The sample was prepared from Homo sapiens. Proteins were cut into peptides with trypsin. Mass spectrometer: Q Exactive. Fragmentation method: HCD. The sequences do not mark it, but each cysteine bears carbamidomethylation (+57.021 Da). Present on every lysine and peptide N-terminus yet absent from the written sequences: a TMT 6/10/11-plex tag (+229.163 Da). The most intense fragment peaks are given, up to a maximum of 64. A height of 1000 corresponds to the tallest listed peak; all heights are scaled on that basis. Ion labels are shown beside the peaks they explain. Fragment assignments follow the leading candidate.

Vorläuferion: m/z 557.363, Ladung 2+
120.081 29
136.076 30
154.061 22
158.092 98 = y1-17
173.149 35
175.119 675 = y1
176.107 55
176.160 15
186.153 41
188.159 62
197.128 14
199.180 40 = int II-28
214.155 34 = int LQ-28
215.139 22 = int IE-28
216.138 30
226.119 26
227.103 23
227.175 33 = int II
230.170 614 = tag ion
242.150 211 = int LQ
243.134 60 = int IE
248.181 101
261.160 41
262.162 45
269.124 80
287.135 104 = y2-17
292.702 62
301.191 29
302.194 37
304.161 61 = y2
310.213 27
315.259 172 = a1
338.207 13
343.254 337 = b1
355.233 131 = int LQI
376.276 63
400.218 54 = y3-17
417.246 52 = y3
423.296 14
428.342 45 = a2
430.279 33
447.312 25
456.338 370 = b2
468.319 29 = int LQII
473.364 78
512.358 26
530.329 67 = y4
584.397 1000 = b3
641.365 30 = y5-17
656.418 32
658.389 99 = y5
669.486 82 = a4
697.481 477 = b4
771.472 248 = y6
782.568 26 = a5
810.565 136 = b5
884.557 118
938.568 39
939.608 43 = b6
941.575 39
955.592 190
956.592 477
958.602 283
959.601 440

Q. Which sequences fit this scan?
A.
- LLQIIER - secure